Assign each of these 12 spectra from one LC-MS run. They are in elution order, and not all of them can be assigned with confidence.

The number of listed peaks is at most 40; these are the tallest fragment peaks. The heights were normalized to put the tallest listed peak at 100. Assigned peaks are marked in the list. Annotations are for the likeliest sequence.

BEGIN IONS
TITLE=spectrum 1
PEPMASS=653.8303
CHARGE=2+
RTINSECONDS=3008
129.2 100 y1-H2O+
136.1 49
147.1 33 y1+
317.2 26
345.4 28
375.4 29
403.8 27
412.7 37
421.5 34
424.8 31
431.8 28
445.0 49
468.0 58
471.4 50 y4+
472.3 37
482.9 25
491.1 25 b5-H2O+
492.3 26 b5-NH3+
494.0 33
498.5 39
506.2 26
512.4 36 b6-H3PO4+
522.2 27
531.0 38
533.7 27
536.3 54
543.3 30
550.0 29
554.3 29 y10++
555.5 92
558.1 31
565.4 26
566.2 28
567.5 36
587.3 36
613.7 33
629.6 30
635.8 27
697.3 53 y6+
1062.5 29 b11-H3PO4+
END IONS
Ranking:
1) KAAAS[+79.9663]TPEPNLK 0.60
2) KAAAST[+79.9663]PEPNLK 0.30
The site of the modification is ambiguous.

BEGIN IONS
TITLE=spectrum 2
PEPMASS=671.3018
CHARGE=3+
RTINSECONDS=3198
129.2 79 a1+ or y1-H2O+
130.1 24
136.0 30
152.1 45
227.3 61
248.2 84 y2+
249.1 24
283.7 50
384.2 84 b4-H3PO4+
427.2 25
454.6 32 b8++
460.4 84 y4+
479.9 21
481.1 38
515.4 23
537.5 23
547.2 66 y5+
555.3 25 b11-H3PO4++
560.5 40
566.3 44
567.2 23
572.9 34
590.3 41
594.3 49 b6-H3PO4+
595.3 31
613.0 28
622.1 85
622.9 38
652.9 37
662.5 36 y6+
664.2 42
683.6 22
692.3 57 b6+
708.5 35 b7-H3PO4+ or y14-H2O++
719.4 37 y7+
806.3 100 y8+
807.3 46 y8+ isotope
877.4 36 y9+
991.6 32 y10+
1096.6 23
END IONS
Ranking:
1) RSAS[+79.9663]PINTNNASGDSPDTK 0.85
2) RS[+79.9663]ASPINTNNASGDSPDTK 0.15
The site of the modification is ambiguous.
Elemental formula: C76H127N26O36P; Mass error: +9.5 ppm

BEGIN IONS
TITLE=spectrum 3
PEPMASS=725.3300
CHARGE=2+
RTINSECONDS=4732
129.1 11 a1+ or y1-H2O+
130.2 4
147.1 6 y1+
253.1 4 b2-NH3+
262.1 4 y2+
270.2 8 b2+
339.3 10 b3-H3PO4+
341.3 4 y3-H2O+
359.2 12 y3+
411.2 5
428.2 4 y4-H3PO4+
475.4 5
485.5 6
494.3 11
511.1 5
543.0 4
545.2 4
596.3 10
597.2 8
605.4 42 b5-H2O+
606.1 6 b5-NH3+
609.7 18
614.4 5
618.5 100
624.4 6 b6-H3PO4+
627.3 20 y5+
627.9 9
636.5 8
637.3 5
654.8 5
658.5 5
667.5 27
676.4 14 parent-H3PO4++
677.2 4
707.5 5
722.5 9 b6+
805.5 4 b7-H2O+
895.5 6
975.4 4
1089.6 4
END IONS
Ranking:
1) RLS[+79.9663]SVVTTS[+79.9663]PDK 0.50
2) RLSS[+79.9663]VVTTS[+79.9663]PDK 0.20
3) RLS[+79.9663]SVVTT[+79.9663]SPDK 0.10
4) RLS[+79.9663]SVVT[+79.9663]TSPDK 0.05
The site of the modification is ambiguous.

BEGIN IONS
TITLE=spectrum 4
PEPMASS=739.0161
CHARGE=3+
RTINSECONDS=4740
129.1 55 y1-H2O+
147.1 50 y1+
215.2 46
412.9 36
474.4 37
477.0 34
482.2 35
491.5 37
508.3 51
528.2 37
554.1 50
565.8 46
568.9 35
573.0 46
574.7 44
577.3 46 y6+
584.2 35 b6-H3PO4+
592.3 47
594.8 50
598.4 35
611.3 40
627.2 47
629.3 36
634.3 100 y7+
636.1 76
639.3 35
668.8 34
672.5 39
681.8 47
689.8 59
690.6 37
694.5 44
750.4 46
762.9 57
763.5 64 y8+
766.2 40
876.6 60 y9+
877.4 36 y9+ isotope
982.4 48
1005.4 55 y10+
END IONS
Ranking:
1) QS[+79.9663]EAGEKSSIIEIEGSANSAK 0.70
2) QSEAGEKSS[+79.9663]IIEIEGSANSAK 0.10
3) QSEAGEKS[+79.9663]SIIEIEGSANSAK 0.10
The site of the modification is ambiguous.

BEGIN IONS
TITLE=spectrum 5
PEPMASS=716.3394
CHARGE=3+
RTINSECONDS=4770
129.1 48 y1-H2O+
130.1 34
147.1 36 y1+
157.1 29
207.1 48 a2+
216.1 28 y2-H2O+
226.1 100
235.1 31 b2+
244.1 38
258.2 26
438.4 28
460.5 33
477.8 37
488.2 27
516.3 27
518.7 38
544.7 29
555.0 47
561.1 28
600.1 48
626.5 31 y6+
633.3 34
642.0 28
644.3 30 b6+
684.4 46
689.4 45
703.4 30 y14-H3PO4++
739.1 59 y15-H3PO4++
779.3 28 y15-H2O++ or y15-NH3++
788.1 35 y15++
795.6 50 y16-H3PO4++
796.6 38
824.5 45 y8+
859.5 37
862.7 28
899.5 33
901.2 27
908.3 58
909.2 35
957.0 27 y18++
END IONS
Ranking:
1) M[+15.9949]SPQLATSRPAS[+79.9663]PTFSTGSK 0.70
2) M[+15.9949]SPQLATS[+79.9663]RPASPTFSTGSK 0.10
3) M[+15.9949]SPQLAT[+79.9663]SRPASPTFSTGSK 0.05
The site of the modification is ambiguous.

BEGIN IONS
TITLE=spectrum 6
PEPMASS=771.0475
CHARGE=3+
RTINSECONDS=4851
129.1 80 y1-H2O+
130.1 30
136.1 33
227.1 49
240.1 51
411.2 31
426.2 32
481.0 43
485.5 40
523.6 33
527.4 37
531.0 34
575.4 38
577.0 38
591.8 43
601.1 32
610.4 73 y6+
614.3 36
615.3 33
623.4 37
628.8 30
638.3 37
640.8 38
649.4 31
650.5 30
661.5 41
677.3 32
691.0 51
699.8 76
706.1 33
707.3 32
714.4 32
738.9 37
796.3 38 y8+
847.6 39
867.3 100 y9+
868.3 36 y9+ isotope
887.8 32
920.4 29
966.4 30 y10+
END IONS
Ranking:
1) AKTPT[+79.9663]PEPSPASTVASVSTSTSK 0.50
2) AKT[+79.9663]PTPEPSPASTVASVSTSTSK 0.30
3) AKTPTPEPS[+79.9663]PASTVASVSTSTSK 0.10
The site of the modification is ambiguous.

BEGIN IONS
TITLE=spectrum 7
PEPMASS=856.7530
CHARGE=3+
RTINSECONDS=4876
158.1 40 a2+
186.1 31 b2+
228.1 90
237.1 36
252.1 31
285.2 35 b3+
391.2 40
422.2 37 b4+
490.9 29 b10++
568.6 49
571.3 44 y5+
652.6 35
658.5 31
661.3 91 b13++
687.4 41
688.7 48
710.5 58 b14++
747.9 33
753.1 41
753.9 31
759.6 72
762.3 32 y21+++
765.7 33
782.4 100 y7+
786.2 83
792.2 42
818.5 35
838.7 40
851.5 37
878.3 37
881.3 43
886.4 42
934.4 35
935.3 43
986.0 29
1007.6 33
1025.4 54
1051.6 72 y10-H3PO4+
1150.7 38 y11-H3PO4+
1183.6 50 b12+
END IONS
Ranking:
1) NAVHNATTATSDHVVTS[+79.9663]PNPLSVR 0.80
2) NAVHNATTATSDHVVT[+79.9663]SPNPLSVR 0.05
The site of the modification is ambiguous.

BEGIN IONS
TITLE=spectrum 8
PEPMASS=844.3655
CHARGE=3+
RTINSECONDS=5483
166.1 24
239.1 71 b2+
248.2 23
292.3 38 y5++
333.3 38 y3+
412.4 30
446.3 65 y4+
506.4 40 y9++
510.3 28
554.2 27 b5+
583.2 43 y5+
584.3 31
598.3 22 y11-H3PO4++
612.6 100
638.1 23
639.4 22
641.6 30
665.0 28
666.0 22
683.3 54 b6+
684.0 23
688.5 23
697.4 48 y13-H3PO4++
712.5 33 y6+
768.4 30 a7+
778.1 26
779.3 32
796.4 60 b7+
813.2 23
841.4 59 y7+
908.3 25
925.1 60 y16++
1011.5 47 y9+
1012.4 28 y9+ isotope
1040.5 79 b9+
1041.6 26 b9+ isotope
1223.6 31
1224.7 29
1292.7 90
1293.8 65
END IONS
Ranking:
1) HTAEDELEDTPS[+79.9663]DGIEEHLSAR 0.60
2) HTAEDELEDT[+79.9663]PSDGIEEHLSAR 0.35
The site of the modification is ambiguous.

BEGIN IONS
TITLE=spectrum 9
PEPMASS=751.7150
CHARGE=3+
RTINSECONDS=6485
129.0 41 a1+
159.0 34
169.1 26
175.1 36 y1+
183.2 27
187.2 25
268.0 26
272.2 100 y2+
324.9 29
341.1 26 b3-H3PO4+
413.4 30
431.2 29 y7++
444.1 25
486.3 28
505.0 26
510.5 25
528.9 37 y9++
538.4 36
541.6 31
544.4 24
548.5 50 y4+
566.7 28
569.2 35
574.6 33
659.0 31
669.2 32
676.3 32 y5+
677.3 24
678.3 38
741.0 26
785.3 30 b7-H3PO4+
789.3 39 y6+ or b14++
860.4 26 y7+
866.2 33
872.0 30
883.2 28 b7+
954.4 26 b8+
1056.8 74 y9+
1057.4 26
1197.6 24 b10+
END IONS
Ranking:
1) RDS[+79.9663]SIIMANEPVAIKFEPR 0.55
2) RDSS[+79.9663]IIMANEPVAIKFEPR 0.45
The site of the modification is ambiguous.

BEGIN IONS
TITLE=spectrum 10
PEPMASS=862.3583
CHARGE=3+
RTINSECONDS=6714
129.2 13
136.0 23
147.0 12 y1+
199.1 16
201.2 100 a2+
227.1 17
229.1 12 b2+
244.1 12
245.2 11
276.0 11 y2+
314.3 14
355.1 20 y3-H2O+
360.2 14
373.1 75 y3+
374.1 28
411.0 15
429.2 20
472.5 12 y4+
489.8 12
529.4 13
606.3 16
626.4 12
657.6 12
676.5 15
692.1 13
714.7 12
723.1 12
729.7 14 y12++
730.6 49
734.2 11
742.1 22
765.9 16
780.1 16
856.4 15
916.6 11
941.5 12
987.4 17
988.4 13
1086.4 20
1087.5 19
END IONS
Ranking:
1) DIDS[+79.9663]EDEQDPFESHFNQVPEK 0.70
2) DIDSEDEQDPFES[+79.9663]HFNQVPEK 0.20
The site of the modification is ambiguous.

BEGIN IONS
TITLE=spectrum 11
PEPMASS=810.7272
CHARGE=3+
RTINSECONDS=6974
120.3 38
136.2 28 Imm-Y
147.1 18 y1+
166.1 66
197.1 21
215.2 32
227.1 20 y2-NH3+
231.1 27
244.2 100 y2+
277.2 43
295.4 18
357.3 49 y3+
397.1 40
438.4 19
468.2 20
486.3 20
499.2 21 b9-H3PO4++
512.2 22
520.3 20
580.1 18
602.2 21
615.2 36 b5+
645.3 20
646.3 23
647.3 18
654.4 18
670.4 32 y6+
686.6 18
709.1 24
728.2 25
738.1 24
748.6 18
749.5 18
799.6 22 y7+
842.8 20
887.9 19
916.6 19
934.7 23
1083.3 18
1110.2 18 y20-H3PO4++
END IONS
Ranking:
1) LSEERVVS[+79.9663]DSNDGYESLILPK 0.55
2) LS[+79.9663]EERVVSDSNDGYESLILPK 0.20
3) LSEERVVSDS[+79.9663]NDGYESLILPK 0.10
The site of the modification is ambiguous.

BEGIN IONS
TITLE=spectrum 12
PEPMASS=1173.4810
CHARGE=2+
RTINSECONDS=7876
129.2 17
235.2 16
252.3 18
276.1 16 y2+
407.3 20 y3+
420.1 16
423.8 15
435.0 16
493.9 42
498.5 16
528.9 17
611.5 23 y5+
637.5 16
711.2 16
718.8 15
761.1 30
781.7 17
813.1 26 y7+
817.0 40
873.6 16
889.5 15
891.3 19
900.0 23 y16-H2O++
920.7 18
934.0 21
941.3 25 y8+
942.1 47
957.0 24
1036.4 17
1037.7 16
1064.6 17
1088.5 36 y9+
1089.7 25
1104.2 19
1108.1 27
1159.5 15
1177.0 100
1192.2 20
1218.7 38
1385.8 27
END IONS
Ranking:
1) GSAFS[+79.9663]PDDSVSQFQSDGFMTR 0.60
2) GSAFSPDDSVS[+79.9663]QFQSDGFMTR 0.10
3) GSAFSPDDS[+79.9663]VSQFQSDGFMTR 0.10
The site of the modification is ambiguous.

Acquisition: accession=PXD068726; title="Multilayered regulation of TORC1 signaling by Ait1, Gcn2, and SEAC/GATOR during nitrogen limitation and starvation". The sample derives from Saccharomyces cerevisiae. Proteins reduced/alkylated (TCEP, iodoacetamide), digested with LysC then trypsin, C18 desalted, phosphopeptides enriched with Ti(IV)-IMAC (flow-through kept for total protein); label-free LC-MS/MS on Orbitrap Fusion Lumos. Enzymatic digestion was performed using trypsin. Acquired on Orbitrap Fusion Lumos. Fragments were measured at unit resolution, so match them within 0.5 m/z.